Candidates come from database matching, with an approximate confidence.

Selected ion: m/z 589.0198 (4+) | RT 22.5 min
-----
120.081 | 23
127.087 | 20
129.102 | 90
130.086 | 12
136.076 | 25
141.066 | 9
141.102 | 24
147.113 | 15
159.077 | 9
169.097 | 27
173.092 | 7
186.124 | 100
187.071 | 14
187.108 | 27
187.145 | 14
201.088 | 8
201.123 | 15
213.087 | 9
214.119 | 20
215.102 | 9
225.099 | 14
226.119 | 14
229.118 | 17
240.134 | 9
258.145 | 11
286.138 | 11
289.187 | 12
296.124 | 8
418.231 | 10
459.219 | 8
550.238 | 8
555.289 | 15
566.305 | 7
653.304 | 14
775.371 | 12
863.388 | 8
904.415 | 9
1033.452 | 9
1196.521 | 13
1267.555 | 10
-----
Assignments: 147.11 y(1) +K | 289.19 y(3) +AA | 418.23 y(4) +E | 555.29 y(5) +H | 775.37 y(7) +GY | 904.42 y(8) +E | 1033.45 y(9) +E | 1196.52 y(10) +Y | 1267.56 y(11) +A | 863.39 y(16) 2+ | 214.12 b(2) +NV | 129.10 y(1)-H2O | 130.09 y(1)-NH3 | 201.12 y(2)-NH3 | 186.12 a(2) | 141.07 internal AS-H2O | 159.08 internal AS | 173.09 internal EA-CO | 187.07 internal AD | 187.11 internal DV-CO | 201.09 internal EA | 215.10 internal DV | 229.12 internal VE | 286.14 internal VAD | 136.08 immonium Y
Top candidate: NVADVEASGDKAYEEGYHEAAK (almost certain)
PTMs: none
Molecular formula: C100H149N27O39
Matched intensity: 70%
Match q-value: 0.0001
Cleavage: one end was not made by the enzyme

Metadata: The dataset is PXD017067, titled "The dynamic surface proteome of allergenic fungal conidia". Sample details: organism: Alternaria alternata; material: resting conidia. Enzyme: trypsin. Spectra from Q Exactive.